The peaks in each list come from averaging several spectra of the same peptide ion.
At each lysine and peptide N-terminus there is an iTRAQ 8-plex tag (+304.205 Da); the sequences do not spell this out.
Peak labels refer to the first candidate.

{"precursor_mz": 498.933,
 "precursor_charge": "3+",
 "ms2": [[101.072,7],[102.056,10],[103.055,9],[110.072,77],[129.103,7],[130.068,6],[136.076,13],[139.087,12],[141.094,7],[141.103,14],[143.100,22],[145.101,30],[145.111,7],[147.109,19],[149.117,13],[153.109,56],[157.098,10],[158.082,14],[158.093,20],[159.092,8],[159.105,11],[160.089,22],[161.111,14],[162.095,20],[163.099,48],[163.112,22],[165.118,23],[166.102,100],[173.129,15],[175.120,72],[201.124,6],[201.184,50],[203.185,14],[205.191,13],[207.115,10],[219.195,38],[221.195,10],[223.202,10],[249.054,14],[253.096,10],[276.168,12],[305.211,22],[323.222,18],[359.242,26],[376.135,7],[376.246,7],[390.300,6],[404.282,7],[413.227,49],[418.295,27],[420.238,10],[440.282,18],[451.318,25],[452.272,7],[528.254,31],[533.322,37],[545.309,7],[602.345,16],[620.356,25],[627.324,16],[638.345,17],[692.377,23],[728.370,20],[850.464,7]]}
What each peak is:
- 175.120: y1 +R
- 276.168: y2 +T
- 413.227: y3 +H
- 207.115: y3++
- 528.254: y4 +D
- 627.324: y5 +V
- 728.370: y6 +T
- 418.295: b1 +L
- 533.322: b2 +D
- 620.356: b3 +S
- 158.093: y1-NH3
- 602.345: b3-H2O
- 850.464: b5-H2O
- 390.300: a1
- 110.072: Imm-H
- 305.211: tag ion
Putative peptide: LDSFTVDHTR, 0.99
Theoretical neutral mass: 1493.7781 Da
Matched intensity: 34%
Protein match: S-ribosylhomocysteine lyase (luxS, P45578)
Location: 4-13

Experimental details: Source species: Escherichia coli. MS/MS fragmentation: HCD.